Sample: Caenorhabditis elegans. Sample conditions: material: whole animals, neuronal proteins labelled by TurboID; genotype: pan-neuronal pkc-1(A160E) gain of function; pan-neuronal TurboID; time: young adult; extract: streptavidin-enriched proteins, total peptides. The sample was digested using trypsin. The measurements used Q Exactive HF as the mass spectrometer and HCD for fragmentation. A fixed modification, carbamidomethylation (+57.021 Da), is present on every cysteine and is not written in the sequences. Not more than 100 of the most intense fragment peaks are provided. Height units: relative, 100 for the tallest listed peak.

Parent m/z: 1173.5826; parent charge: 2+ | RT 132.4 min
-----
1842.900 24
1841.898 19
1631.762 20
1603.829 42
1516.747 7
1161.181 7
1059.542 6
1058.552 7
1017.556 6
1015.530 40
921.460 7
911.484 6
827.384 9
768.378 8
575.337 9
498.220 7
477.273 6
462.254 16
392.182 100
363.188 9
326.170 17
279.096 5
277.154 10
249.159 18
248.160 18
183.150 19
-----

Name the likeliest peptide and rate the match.
LYDLPIDGDSELPDEVLVDTK 0.99

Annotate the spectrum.
248.160 is y2, 249.159 is a2, 277.154 is b2, 279.096 is internal-YD, 326.170 is internal-DLP, 363.188 is y3, 392.182 is b3, 462.254 is y4, 498.220 is internal-PIDGD, 575.337 is y5, 921.460 is y17(2+), 1015.530 is y9, 1516.747 is y14, 1631.762 is y15, 1841.898 is y17, 1842.900 is y17 13C